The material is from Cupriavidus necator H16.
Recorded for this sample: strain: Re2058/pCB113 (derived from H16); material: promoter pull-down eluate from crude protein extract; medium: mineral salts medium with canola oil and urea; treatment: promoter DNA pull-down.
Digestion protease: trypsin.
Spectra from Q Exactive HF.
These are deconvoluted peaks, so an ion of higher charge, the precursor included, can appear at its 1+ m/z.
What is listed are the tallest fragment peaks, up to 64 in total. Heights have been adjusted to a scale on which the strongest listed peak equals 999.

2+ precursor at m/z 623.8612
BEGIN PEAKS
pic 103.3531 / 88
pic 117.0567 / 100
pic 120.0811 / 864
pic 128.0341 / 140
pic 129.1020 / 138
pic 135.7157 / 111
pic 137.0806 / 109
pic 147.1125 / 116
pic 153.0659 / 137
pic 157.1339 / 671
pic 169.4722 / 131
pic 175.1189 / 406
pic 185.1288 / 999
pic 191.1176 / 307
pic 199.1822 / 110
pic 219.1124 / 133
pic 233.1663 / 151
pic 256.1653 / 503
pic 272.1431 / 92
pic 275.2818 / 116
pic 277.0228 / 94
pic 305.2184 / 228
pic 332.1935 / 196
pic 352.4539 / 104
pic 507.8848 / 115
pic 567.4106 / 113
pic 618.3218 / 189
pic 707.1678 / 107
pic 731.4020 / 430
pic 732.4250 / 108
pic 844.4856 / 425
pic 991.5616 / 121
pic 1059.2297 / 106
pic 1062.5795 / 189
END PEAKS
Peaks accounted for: b2 (185.13) | immonium F (120.08) | a2 (157.13) | b3 (256.17) | y6 (731.40) | y7 (844.49) | y1 (175.12) | internal-AF-CO (191.12) | y5 (618.32) | y9 (1062.58) | internal-AF (219.11) | y8 (991.56)
Matches: {"LAAFLINLSER": 0.99}
PTMs: none; Elemental formula: C57H95N15O16; Calculated monoisotopic mass: 1245.7081 Da; Error: -0.2 ppm; Bond coverage: 6 of 10; Residues whose order the peaks leave open: L1-A2, N7-E10